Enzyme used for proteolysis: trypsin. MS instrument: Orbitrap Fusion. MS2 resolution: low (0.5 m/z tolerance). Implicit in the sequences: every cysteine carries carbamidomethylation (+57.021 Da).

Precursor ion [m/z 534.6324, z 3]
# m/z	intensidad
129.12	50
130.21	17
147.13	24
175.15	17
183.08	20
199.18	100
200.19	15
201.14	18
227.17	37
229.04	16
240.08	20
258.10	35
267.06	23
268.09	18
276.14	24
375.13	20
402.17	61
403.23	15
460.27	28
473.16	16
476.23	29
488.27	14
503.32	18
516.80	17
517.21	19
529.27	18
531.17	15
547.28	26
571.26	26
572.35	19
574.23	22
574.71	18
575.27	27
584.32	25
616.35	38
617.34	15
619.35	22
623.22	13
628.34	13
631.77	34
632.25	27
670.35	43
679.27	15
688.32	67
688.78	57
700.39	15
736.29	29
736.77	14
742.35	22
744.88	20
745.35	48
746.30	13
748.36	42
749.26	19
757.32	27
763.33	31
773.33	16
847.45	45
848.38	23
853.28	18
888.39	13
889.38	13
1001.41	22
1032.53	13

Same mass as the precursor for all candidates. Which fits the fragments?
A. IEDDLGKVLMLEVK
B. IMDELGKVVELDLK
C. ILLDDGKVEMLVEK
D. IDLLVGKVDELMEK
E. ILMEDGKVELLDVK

C fits best. Matched b and y ions stand at 8 for A, 7 for B, 14 for C, 5 for D and 6 for E.

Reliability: 99%
Ions assigned: 147.13 y1 | 276.14 y2 | 375.13 y3 | 488.27 y4 | 619.35 y5 | 748.36 y6 | 847.45 y7 | 1032.53 y9 | 516.80 y9^2 | 574.23 y10^2 | 631.77 y11^2 | 688.32 y12^2 | 745.35 y13^2 | 227.17 b2 | 129.12 y1-18 | 258.10 y2-18 | 199.18 a2 | 749.26 y6 13C | 848.38 y7 13C